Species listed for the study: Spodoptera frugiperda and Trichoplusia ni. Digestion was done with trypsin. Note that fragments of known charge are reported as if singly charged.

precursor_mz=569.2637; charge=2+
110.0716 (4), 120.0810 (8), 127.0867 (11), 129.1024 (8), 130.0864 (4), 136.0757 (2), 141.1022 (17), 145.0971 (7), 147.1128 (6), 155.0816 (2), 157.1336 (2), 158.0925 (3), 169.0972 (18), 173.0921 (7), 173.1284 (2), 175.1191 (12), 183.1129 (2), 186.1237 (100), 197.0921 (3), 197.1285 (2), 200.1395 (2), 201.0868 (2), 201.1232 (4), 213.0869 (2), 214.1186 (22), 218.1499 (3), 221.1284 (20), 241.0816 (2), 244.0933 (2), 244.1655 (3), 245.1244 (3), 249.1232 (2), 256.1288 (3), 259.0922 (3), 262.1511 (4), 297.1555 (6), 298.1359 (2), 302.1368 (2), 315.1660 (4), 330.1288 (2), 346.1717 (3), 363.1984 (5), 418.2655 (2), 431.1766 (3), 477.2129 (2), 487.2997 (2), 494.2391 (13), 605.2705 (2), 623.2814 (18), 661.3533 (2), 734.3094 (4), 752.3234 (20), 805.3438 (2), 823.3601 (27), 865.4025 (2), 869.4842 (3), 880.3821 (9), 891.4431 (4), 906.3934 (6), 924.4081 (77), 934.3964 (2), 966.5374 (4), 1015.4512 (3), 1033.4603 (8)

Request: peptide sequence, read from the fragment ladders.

The precursor at m/z 569.2637, charge 2+, has a neutral mass of 1136.513 Da.

y ladder (C-terminus first), start = water + proton (19.018):
y1 175.1191: +156.1013 = R
y2 262.1511: +87.0320 = S
y3 363.1984: +101.0473 = T
y4 494.2391: +131.0407 = M
y5 623.2814: +129.0423 = E
y6 752.3234: +129.0420 = E
y7 823.3601: +71.0367 = A
y8 924.4081: +101.0480 = T
What is left from the last y ion to MH+: 213.11 = possibly G + R, or N + V (order not shown)

b series from the N-terminal end, starting value H+ (1.007):
b2 214.1186: +213.1113 = possibly G + R, or N + V (order not shown)
b3 315.1660: +101.0474 = T

That gives <213.1113>TAEEMTSR; these steps do not settle the rest.

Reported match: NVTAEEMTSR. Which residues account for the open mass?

Gap 213.1113 -> NV (213.111)
Total: 1136.513 Da calculated, 1136.513 Da from the precursor.

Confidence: almost certain
Ions assigned: 186.1237 a2 | 924.4081 y8 | 823.3601 y7 | 214.1186 b2 | 752.3234 y6 | 623.2814 y5 | 494.2391 y4 | 175.1191 y1 | 173.0921 internal TA | 145.0971 internal TA-CO | 906.3934 y8-H2O | 297.1555 b3-H2O | 363.1984 y3 | 315.1660 b3 | 734.3094 y6-H2O | 201.1232 internal VT | 262.1511 y2 | 197.0921 b2-NH3 | 431.1766 internal TAEE | 245.1244 y2-NH3 | 158.0925 y1-NH3 | 346.1717 y3-NH3 | 259.0922 internal EE | 201.0868 internal AE | 183.1129 internal VT-H2O | 805.3438 y7-H2O | 241.0816 internal EE-H2O | 330.1288 internal AEE | 302.1368 internal TAE | 298.1359 b3-NH3 | 605.2705 y5-H2O | 477.2129 y4-NH3 | 173.1284 internal VT-CO | 155.0816 internal TA-H2O